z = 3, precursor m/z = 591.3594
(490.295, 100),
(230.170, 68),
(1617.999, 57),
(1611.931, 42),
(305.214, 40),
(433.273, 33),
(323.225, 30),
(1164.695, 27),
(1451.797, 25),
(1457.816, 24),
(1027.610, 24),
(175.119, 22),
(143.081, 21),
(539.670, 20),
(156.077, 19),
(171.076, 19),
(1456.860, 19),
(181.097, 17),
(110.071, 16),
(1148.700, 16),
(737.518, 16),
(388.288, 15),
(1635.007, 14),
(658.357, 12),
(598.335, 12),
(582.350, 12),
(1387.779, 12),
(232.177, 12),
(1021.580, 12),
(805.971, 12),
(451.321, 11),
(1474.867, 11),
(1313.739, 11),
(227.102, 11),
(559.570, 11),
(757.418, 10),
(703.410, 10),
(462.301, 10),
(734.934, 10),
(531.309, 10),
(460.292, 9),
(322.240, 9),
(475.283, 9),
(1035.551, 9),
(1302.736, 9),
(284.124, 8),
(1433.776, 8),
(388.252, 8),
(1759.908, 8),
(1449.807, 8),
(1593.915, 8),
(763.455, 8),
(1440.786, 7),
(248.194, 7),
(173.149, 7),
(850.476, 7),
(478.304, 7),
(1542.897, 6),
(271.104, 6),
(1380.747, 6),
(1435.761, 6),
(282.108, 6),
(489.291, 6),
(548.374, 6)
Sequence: [+304.2071]-K[+304.2071]ANFK[+304.2071]DH
Confidence: 0.90
Next best: none
Modifications: a TMTpro tag on the N-terminus, a TMTpro tag on K1 and a TMTpro tag on K5
Calculated mass: 1771.0562 Da
Precursor mass error: +0.1 ppm
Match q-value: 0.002
Organism: Mus musculus
Order not fixed by the main ion series: A2-N3
Fragment ions:
m/z 156.08: y1
m/z 271.10: y2
m/z 703.41: y3
m/z 850.48: y4
m/z 1035.55: y6
m/z 737.52: b1
m/z 110.07: immonium H
m/z 305.21: tag ion

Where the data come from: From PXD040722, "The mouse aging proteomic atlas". Sampled organism(s): Mus musculus. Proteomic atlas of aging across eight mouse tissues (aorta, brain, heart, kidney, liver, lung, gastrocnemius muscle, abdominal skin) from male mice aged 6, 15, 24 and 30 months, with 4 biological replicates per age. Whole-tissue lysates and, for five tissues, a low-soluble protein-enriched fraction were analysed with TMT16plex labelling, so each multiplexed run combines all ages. Sample details: strain: C57BL/6J; genotype: wild type; mixed in run: ages 6, 15, 24 and 30 months. Digested with trypsin. Tandem mass spectra were obtained on Orbitrap Fusion Lumos.